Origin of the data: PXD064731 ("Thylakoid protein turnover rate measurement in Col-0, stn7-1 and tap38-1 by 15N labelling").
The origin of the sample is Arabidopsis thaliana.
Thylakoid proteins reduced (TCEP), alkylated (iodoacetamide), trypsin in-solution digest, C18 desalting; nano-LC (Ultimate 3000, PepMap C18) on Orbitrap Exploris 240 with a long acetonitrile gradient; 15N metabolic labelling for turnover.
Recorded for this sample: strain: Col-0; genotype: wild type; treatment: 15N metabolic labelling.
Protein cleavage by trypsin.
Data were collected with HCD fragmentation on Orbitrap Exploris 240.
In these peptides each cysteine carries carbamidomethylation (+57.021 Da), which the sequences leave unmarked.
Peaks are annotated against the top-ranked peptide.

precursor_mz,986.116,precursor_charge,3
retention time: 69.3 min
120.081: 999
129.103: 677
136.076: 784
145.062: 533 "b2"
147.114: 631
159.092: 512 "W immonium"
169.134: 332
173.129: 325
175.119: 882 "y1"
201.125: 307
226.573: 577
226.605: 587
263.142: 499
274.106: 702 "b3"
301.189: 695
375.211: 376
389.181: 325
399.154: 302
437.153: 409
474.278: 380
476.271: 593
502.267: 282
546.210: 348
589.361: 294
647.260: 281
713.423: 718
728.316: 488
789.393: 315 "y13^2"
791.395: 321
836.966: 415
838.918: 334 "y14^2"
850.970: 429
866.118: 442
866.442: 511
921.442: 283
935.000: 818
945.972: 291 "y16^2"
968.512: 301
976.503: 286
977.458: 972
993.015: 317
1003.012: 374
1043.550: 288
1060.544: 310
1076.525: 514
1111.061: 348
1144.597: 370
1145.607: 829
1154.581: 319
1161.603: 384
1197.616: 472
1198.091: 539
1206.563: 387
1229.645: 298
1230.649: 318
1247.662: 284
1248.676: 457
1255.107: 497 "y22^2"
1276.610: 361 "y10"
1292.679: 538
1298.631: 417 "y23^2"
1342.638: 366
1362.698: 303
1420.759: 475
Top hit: SGESSDSSTDLDVVSTIQNVWDKSEDR - very likely, 90%
Modified residues: none; Intensity explained: 17%; Backbone bonds with an ion: 9 of 26; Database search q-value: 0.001; Measured neutral mass: 2955.326 Da